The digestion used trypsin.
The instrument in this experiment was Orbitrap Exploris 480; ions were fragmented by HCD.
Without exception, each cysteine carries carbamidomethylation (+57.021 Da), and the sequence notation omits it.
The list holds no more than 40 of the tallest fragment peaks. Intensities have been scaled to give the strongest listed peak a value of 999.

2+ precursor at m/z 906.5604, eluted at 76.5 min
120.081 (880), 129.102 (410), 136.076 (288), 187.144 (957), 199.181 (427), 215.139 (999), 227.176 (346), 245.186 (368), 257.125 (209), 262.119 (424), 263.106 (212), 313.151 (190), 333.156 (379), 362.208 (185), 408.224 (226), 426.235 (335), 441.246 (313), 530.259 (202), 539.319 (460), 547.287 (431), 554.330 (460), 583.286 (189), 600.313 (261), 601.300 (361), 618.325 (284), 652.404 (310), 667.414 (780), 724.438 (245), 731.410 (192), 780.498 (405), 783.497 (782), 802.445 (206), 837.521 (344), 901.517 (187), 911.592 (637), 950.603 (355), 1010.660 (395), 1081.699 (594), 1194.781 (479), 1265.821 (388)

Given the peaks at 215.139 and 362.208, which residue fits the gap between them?
The gap is 147.069, which matches phenylalanine (F), residue mass 147.068.

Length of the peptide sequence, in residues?
18 residues in total.

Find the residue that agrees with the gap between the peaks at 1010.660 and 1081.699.
With a residue mass of 71.037, alanine (A) matches the gap of 71.039.

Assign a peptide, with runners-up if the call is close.
TLFNAALAVKPGGTILLL
Match probability: 90%
Also possible: n/a

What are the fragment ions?
b2 (215.139), a2 (187.144), imm F (120.081), y8 (783.497), y9 (911.592), y11 (1081.699), y12 (1194.781), internal PGGTIL (539.319), b5 (547.287), internal FN (262.119), y10 (1010.660), y13 (1265.821), internal FNA (333.156), y2 (245.186), b6-NH3 (601.300), y2-H2O (227.176), internal PGGTI (426.235), b6 (618.325), b6-H2O (600.313), internal NAA (257.125), b8 (802.445), b5-NH3 (530.259), b7 (731.410), internal PGGT (313.151), b9 (901.517), b3 (362.208)

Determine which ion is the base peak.
Peak at m/z 215.139, assigned b2: the first 2 residues (TL), charge 1+.